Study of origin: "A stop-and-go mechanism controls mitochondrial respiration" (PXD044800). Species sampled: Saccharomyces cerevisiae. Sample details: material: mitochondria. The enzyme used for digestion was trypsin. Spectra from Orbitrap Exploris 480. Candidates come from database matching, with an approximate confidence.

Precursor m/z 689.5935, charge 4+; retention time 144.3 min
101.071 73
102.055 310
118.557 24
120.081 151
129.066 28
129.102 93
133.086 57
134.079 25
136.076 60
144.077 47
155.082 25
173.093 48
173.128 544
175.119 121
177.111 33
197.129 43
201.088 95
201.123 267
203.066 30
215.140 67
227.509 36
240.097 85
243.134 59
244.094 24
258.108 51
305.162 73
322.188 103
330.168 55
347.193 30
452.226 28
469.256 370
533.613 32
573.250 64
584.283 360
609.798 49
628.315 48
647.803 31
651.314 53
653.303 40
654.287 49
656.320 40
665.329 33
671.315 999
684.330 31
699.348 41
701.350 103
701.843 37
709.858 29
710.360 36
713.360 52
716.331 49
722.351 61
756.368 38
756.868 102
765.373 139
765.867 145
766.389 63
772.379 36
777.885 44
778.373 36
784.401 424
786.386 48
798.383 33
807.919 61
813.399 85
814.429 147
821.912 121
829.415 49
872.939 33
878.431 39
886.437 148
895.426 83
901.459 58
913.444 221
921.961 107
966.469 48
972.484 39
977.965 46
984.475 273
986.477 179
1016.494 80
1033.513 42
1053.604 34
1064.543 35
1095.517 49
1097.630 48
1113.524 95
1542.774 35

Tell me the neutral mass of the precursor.
(m/z − 1.00728) × 4 = 2754.345 Da.

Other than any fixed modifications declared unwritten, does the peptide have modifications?
No modification to report.

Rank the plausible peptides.
SLEQDKLSDKEQQLEAELSDFFR
P(correct): 99%

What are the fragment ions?
- 101.07: immonium Q
- 102.06: immonium E
- 120.08: immonium F
- 173.09: int. EA-CO
- 173.13: a2
- 175.12: y1
- 201.09: int. EA
- 201.12: b2
- 203.07: int. SD
- 215.14: int. LE-CO
- 240.10: int. EQ-H2O
- 243.13: int. LE
- 244.09: int. QD
- 258.11: int. EQ
- 305.16: y2-NH3
- 322.19: y2
- 330.17: b3
- 452.23: y3-NH3
- 469.26: y3
- 573.25: b5
- 584.28: y4
- 628.32: b11-H2O^2
- 653.30: y5-H2O
- 654.29: y5-NH3
- 671.32: y5
- 684.33: b6-NH3
- 701.35: b6
- 756.37: b13-H2O^2
- 756.87: b13-NH3^2
- 765.37: b13^2
- 765.87: b13^2 isotope
- 766.39: y6-H2O
- 784.40: y6
- 813.40: b14-NH3^2
- 814.43: b7
- 821.91: b14^2
- 886.44: b15^2
- 895.43: y7-H2O
- 901.46: b8
- 913.44: y7
- 921.96: b16^2
- 966.47: y8-H2O
- 977.97: b17-NH3^2
- 984.48: y8
- 986.48: b17^2
- 1016.49: b9
- 1095.52: y9-H2O
- 1113.52: y9

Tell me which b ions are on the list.
b2, b3, b5, b6, b7, b8, b9, b13, b14, b15, b16 and b17.

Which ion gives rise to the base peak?
Peak at m/z 671.315, assigned y5: the last 5 residues (SDFFR), charge 1+.